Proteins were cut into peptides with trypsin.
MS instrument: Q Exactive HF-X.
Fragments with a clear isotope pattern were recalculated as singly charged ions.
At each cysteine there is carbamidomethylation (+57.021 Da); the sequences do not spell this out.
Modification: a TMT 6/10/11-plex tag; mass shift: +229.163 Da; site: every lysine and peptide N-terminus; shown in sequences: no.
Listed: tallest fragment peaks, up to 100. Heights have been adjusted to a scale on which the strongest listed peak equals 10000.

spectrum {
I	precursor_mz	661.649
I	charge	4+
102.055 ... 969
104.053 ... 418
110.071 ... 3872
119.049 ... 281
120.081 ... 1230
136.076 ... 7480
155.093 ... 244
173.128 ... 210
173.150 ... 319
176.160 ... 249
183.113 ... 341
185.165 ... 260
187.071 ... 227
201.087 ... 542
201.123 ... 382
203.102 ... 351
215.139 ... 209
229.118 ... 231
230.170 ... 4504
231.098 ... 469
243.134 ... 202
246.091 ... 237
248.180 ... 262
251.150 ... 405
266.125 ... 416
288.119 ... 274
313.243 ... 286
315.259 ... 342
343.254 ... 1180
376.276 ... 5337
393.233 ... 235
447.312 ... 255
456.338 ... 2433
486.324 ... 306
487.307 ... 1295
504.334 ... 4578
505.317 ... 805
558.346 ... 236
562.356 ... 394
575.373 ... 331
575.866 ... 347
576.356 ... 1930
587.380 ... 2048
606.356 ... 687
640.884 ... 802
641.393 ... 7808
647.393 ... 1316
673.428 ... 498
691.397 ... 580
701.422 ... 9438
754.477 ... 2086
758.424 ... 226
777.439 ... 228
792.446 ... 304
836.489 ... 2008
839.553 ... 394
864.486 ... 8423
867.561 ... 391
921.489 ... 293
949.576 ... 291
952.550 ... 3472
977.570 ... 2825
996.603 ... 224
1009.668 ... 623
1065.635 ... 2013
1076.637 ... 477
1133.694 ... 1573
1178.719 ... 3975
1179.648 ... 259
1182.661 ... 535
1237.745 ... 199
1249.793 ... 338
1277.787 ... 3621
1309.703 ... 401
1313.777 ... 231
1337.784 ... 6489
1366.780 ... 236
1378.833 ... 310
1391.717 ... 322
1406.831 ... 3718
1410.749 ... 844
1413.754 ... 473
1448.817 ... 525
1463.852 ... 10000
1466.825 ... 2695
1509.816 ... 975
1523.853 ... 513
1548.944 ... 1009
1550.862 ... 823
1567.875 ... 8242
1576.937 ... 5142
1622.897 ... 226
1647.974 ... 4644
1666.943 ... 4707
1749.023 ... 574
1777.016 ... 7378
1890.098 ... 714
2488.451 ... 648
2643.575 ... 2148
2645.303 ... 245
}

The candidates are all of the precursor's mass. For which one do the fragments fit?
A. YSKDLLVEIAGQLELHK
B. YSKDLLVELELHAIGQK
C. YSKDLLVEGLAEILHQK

C. Compare the matched b and y ions: 11 for A, 10 for B and 19 for C.

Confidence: almost certain, 99%
Peaks accounted for: y1 (376.276), y2 (504.334), y3 (641.393), y4 (754.477), y5 (867.561), y6 (996.603), y9 (1237.745), y10 (1366.780), b1 (393.233), b4 (952.550), b5 (1065.635), b6 (1178.719), b7 (1277.787), b8 (1406.831), b9 (1463.852), b10 (1576.937), b11 (1647.974), b12 (1777.016), b13 (1890.098), y2-H2O (486.324), y2-NH3 (487.307), a7 (1249.793), a8 (1378.833), a10 (1548.944), a12 (1749.023), p (2643.575), int(EG) (187.071), int(AE) (201.087), int(DL-CO) (201.123), int(EI-CO) (215.139), int(DL) (229.118), int(EI) (243.134), int(LH) (251.150), int(HQ) (266.125), imm(E) (102.055), imm(H) (110.071), imm(Y) (136.076), whole tag (230.170)